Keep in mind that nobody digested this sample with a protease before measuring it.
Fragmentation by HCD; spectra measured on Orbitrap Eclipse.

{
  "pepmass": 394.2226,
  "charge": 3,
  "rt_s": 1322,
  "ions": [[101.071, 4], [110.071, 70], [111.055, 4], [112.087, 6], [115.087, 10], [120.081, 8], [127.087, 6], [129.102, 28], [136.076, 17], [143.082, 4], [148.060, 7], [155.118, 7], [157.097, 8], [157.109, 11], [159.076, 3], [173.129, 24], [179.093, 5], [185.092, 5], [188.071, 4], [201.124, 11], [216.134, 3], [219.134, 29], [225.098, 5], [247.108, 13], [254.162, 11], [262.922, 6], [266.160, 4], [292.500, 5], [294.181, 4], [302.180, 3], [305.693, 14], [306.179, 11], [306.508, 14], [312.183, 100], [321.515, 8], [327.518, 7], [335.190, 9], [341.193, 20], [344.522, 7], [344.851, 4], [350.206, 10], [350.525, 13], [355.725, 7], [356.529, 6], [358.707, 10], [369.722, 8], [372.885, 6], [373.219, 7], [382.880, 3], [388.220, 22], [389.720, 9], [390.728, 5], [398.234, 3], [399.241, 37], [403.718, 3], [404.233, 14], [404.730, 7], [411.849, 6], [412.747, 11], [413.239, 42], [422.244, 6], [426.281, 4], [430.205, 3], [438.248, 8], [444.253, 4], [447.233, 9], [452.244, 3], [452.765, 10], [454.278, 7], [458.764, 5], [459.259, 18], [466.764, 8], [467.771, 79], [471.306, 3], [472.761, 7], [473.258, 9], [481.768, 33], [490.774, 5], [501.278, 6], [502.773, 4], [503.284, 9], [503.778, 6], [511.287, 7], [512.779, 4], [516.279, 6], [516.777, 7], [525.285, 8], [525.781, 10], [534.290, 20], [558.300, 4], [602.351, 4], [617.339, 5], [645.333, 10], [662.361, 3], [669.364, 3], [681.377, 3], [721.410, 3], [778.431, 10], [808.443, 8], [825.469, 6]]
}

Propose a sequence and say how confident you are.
{"RPSLRQSHSL": "very high, 99%"}

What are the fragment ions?
219.134 -> y2, 512.779 -> y9++, 254.162 -> b2, 341.193 -> b3, 454.278 -> b4, 305.693 -> b5++, 369.722 -> b6++, 825.469 -> b7, 413.239 -> b7++, 481.768 -> b8++, 525.285 -> b9++, 201.124 -> y2-H2O, 503.778 -> y9-H2O++, 721.410 -> b6-NH3, 808.443 -> b7-NH3, 404.233 -> b7-H2O++, 404.730 -> b7-NH3++, 472.761 -> b8-H2O++, 473.258 -> b8-NH3++, 516.279 -> b9-H2O++, 426.281 -> a4, 388.220 -> prec-H2O+++, 669.364 -> internal PSLRQS, 101.071 -> Imm-Q, 110.071 -> Imm-H, 112.087 -> Imm-R-NH3, 516.777 -> b9-H2O++ 13C, 525.781 -> b9++ 13C

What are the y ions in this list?
y2 and y9.

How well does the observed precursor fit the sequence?
The error is -1.1 ppm, given a calculated m/z of 394.2230.

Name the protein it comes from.
Rho GTPase-activating protein 31 (ARHGAP31, Q2M1Z3), residues 946 to 955.

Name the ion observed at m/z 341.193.
The signal at m/z 341.193 corresponds to b3, namely the first 3 residues (RPS), charge 1+.